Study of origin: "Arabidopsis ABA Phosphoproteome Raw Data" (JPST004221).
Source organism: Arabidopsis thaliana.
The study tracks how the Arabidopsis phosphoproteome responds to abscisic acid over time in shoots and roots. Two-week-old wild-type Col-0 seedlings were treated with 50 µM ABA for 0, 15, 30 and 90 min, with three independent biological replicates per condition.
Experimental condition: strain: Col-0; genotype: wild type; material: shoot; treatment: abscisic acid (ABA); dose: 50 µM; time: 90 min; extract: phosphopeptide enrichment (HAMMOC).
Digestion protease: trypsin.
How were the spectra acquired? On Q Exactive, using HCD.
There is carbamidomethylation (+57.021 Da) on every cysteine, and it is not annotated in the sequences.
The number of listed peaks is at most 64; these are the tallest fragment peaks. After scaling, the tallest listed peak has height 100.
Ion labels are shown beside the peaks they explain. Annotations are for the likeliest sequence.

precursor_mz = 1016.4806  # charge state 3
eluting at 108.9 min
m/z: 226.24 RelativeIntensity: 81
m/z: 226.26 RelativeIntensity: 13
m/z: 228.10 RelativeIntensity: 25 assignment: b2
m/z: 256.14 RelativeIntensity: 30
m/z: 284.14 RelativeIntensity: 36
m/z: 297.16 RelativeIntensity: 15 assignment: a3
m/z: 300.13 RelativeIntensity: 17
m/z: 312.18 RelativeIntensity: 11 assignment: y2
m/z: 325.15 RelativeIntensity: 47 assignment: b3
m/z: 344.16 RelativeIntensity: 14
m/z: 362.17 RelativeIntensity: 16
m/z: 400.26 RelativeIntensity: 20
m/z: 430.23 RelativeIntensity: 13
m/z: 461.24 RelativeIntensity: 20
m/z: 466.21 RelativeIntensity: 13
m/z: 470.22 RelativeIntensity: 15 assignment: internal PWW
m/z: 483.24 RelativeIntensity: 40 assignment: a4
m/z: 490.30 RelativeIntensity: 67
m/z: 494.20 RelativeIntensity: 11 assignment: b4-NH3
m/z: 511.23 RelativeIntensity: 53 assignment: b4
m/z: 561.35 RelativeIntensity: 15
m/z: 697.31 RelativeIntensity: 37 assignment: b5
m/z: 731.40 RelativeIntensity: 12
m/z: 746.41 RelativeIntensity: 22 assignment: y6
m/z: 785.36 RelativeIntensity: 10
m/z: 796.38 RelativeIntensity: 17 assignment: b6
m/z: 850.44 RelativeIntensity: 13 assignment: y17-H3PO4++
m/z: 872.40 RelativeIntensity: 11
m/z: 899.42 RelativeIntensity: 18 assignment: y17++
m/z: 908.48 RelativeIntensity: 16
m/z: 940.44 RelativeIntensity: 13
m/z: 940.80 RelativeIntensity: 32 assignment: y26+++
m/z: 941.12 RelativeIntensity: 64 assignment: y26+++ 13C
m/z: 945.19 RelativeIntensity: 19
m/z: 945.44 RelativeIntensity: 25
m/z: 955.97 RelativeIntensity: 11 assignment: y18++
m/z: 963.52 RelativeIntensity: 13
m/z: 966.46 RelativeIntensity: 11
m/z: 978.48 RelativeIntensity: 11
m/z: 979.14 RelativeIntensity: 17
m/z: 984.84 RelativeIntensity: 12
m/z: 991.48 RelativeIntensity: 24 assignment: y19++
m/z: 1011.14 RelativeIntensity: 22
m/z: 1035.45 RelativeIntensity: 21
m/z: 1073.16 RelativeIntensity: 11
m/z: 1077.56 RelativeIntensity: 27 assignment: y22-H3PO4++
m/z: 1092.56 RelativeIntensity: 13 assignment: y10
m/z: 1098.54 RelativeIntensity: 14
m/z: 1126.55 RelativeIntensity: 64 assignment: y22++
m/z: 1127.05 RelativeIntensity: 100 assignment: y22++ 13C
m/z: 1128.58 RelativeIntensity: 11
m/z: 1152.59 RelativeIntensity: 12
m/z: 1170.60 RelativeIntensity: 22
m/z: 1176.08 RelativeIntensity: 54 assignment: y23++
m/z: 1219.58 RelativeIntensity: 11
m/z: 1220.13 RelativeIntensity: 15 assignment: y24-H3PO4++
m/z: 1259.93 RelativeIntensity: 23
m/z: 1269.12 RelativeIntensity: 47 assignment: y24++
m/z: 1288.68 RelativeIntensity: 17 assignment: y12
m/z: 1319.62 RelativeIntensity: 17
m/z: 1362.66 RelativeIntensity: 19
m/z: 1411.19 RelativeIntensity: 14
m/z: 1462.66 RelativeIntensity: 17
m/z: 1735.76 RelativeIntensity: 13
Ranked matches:
#1 [+42.0106]-ANPWWVGNVAIGGVES[+79.9663]PVTSSAPSLHHR (high)
Modifications: acetylation on the N-terminus and phosphorylation on S16
Precursor mass error: -8.2 ppm
Bond coverage: 12 of 27
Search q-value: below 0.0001
Taxon: Arabidopsis thaliana
Order not shown by the fragments: A1-N2, G7-V9, G12-S16, P17-V18, T19-A22, P23-H26, H27-R28